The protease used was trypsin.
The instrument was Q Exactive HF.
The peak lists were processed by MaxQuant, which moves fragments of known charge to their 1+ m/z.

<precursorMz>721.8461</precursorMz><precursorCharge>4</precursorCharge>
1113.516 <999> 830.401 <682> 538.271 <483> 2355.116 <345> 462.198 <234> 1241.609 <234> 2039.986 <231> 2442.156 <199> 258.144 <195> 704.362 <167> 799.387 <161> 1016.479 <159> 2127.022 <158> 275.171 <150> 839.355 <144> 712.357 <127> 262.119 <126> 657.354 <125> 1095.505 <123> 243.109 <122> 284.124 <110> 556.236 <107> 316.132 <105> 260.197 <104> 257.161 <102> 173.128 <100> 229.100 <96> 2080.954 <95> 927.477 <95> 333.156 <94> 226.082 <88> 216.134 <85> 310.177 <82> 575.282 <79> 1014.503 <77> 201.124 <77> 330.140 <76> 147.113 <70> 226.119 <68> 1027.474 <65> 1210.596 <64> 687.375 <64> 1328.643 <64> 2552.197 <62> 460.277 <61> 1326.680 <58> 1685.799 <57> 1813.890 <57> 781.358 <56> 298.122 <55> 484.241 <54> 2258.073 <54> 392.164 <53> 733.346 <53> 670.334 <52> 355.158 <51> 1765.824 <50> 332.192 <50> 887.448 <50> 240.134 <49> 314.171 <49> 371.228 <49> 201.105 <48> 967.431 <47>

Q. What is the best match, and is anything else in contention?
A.
#1 LSNQSPMSPEKEVESKPGEPGGQTDQK	very strong, 99%

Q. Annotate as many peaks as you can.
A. 147.113: y1, 173.128: a2, 201.105: internal PM-CO, 201.124: b2, 216.134: internal SK, 229.100: internal PM, 243.109: internal NQ, 257.161: y2-H2O, 258.144: y2-NH3, 275.171: y2, 284.124: internal PGE, 298.122: internal SPM-H2O, 316.132: internal SPM, 330.140: internal SNQ, 484.241: internal PEKE, 556.236: internal PGGQTD, 733.346: y7, 830.401: y8, 1095.505: y11-H2O, 1113.516: y11, 1241.609: y12, 1328.643: y13, 1685.799: y16, 1813.890: y17, 2039.986: y19, 2127.022: y20, 2258.073: y21, 2355.116: y22, 2442.156: y23, 2552.197: y24-H2O

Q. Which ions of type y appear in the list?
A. y1, y2, y7, y8, y11, y12, y13, y16, y17, y19, y20, y21, y22 and y23.

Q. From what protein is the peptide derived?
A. Trans-Golgi network integral membrane protein 2 (Tgoln2, A0A9J7GGY1), residues 186 to 212.